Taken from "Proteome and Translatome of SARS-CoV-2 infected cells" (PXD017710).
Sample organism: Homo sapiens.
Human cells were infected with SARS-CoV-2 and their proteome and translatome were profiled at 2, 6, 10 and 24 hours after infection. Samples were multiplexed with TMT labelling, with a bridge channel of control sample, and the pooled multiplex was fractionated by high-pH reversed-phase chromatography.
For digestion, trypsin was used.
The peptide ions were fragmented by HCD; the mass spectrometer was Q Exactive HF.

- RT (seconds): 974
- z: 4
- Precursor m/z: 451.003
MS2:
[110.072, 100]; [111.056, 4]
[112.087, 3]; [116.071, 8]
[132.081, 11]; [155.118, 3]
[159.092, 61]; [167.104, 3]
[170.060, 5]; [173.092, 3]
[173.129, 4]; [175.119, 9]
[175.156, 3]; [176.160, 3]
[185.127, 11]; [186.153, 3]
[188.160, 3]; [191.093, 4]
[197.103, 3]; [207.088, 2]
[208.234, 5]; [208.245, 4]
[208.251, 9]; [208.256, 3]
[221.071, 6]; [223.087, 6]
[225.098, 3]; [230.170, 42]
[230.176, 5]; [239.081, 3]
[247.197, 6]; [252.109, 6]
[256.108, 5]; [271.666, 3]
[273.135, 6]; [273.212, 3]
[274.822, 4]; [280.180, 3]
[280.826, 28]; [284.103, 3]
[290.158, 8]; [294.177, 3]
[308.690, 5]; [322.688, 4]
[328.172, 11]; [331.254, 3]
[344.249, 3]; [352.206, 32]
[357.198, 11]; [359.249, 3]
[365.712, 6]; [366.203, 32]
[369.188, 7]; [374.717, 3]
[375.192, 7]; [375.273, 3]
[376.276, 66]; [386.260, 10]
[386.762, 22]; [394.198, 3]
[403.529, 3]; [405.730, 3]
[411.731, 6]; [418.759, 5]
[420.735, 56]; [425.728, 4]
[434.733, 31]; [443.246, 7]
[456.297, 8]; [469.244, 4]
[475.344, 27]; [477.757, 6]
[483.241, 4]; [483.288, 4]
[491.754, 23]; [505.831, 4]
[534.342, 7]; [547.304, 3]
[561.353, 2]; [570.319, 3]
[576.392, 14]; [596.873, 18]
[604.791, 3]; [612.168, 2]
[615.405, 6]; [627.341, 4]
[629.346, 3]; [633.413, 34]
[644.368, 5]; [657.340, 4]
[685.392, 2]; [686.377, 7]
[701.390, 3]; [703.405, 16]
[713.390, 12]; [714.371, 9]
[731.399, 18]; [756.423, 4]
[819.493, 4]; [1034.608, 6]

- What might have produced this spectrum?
  1. [TMT6plex]-RGGSGSHNWGTVK[TMT6plex] (prob. 0.99)

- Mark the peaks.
  - y1+ +K[TMT6plex], 376.276
- y2+ +V, 475.344
- y3+ +T, 576.392
- y4+ +G, 633.413
- y5+ +W, 819.493
- b4++, 294.177
- b5+ +G, 644.368
- b5++, 322.688
- b6+ +S, 731.399
- b6++, 366.203
- b7++ +H, 434.733
- b7+++, 290.158
- b8++ +N, 491.754
- b8+++, 328.172
- y1-NH3+, 359.249
- y4-H2O+, 615.405
- b3-NH3+, 483.288
- b4-NH3+, 570.319
- b5-NH3+, 627.341
- b6-H2O+, 713.390
- b6-NH3+, 714.371
- b6-H2O++, 357.198
- b7-H2O++, 425.728
- b8-NH3++, 483.241
- b10-NH3++, 604.791
- a6+, 703.405
- internal SH-CO, 197.103
- internal SH-H2O, 207.088
- internal SH, 225.098
- internal HN, 252.109
- immonium H, 110.072
- immonium R-NH3, 112.087
- immonium W, 159.092
- tag ion, 230.170

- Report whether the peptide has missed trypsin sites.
  1 altogether: after R1.

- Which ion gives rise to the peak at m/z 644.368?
  m/z 644.368 is labelled b5+, which refers to the first 5 residues (RGGSG), charge 1+.

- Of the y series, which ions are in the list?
  y1, y2, y3, y4 and y5.